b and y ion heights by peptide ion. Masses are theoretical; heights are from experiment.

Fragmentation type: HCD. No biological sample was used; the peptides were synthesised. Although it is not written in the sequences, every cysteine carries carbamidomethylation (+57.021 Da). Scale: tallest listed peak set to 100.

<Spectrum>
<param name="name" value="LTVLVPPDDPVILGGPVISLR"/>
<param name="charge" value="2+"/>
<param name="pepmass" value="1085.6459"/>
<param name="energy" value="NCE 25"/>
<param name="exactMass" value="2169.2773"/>
<masses>314.207 427.292 526.360 798.483 822.970 872.504 911.567 1220.772 1547.879 1644.932 1744.000</masses>
<heights>4 16 17 2 100 5 1 6 2 46 2</heights>
<assignment>"b3" "b4" "b5" "y8" "y16^2" "y17^2" "y9" "y12" "y15" "y16" "y17"</assignment>
</Spectrum>

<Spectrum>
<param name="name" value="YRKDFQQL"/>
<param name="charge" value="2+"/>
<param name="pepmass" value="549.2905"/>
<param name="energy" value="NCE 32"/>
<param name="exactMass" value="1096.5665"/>
<masses>132.102 260.160 282.150 320.172 355.685 419.714 448.267 483.743 563.294 710.362 778.409 838.421 966.479</masses>
<heights>14 19 3 19 9 53 9 31 65 40 5 100 9</heights>
<assignment>"y1" "y2" "b4^2" "b2" "b5^2" "b6^2" "b3" "b7^2" "b4" "b5" "y6" "b6" "b7"</assignment>
</Spectrum>

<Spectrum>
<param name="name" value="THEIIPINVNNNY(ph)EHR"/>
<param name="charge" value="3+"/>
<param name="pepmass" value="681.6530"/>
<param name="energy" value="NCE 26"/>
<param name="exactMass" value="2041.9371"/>
<masses>175.119 239.114 312.178 346.192 368.156 441.220 456.672 459.756 481.241 509.290 513.693 563.227 594.325 620.249 676.791 684.250 691.377 725.317 781.859 798.293 804.461 838.401 902.923 912.336 918.504 1017.573 1026.379 1125.447 1131.616 1239.490 1449.627</masses>
<heights>6 53 5 12 22 4 9 11 21 5 14 12 52 14 1 7 2 100 28 7 11 18 37 15 21 7 31 7 2 7 4</heights>
<assignment>"y1" "b2" "y2" "b6^2" "b3" "y3" "y6^2" "b8^2" "b4" "b9^2" "y7^2" "y8^2" "b5" "y9^2" "y10^2" "y4" "b6" "y11^2" "y12^2" "y5" "b7" "y13^2" "y14^2" "y6" "b8" "b9" "y7" "y8" "b10" "y9" "y11"</assignment>
</Spectrum>

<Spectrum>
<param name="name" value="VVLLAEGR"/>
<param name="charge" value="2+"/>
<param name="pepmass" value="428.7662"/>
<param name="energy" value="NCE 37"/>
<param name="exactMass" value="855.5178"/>
<masses>175.119 199.144 232.140 312.228 361.183 432.220 545.304 658.388 757.457</masses>
<heights>21 67 56 6 11 65 66 100 11</heights>
<assignment>"y1" "b2" "y2" "b3" "y3" "y4" "y5" "y6" "y7"</assignment>
</Spectrum>

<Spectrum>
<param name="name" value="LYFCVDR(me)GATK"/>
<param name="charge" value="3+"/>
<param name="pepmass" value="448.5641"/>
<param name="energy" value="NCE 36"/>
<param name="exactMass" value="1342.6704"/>
<masses>147.113 248.160 277.155 376.219 380.719 460.735 534.269 546.336 615.800 661.363 760.431 920.462 1067.530</masses>
<heights>36 21 15 13 4 49 46 29 3 39 86 100 12</heights>
<assignment>"y1" "y2" "b2" "y4" "y7^2" "y8^2" "y9^2" "y5" "y10^2" "y6" "y7" "y8" "y9"</assignment>
</Spectrum>

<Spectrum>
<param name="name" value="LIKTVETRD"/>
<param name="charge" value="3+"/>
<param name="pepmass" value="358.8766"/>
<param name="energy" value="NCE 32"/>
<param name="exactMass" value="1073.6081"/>
<masses>227.175 290.146 391.194 424.727 456.318 481.269 520.236 619.305 720.352 848.447</masses>
<heights>2 4 43 11 2 1 29 33 100 6</heights>
<assignment>"b2" "y2" "y3" "y7^2" "b4" "y8^2" "y4" "y5" "y6" "y7"</assignment>
</Spectrum>

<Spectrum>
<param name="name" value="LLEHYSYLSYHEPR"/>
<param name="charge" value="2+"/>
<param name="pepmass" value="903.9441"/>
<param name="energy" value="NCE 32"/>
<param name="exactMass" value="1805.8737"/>
<masses>175.119 227.175 272.172 401.214 493.277 538.273 656.340 701.337 726.339 788.369 790.860 901.453 1064.516 1151.548 1314.611 1451.670</masses>
<heights>13 21 86 12 30 18 13 14 31 34 13 24 37 100 83 11</heights>
<assignment>"y1" "b2" "y2" "y3" "b4" "y4" "b5" "y5" "y11^2" "y6" "y12^2" "y7" "y8" "y9" "y10" "y11"</assignment>
</Spectrum>

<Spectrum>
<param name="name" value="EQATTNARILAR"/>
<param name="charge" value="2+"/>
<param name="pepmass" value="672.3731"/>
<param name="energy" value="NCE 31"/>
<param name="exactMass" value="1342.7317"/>
<masses>175.119 246.156 258.108 329.146 350.235 359.240 407.256 430.193 457.780 472.324 508.304 543.823 607.852 645.284 699.462 813.505 872.422 914.553 985.506 1015.601 1086.638 1098.590 1169.627</masses>
<heights>62 10 24 9 3 11 3 2 4 13 7 11 100 2 2 2 6 2 4 4 5 5 33</heights>
<assignment>"y1" "y2" "b2" "b3" "y6^2" "y3" "y7^2" "b4" "y8^2" "y4" "y9^2" "y10^2" "y11^2" "b6" "y6" "y7" "b8" "y8" "b9" "y9" "y10" "b10" "b11"</assignment>
</Spectrum>

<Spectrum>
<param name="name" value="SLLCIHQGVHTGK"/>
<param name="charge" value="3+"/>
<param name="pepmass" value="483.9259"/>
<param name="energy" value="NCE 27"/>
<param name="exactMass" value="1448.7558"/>
<masses>201.123 204.134 305.182 314.207 432.228 442.241 488.770 568.785 598.331 625.327 652.332 681.869 726.389 863.448 976.532</masses>
<heights>15 2 3 1 5 2 6 24 3 100 1 2 3 5 2</heights>
<assignment>"b2" "y2" "y3" "b3" "y8^2" "y4" "y9^2" "y10^2" "y6" "y11^2" "b12^2" "y12^2" "y7" "y8" "y9"</assignment>
</Spectrum>

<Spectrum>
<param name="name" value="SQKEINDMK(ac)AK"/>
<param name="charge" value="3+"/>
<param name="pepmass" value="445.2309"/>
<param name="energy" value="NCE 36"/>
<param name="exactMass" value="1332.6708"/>
<masses>147.113 216.098 218.150 344.193 388.255 473.235 519.296 559.797 586.320 634.323 748.366 861.450 990.492</masses>
<heights>47 30 54 5 100 46 53 7 9 36 24 7 9</heights>
<assignment>"y1" "b2" "y2" "b3" "y3" "b4" "y4" "y9^2" "b5" "y5" "y6" "y7" "y8"</assignment>
</Spectrum>

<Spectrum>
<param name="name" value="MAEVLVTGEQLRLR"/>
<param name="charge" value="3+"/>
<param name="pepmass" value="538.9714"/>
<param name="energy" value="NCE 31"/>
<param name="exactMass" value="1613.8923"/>
<masses>175.119 203.085 288.203 332.127 343.227 431.196 436.259 486.783 536.317 592.859 642.393 706.915 720.898 742.433 871.511 972.559</masses>
<heights>7 31 2 27 3 6 9 32 53 100 59 97 2 80 2 2</heights>
<assignment>"y1" "b2" "y2" "b3" "y5^2" "b4" "y7^2" "y8^2" "y9^2" "y10^2" "y11^2" "y12^2" "b13^2" "y13^2" "y7" "y8"</assignment>
</Spectrum>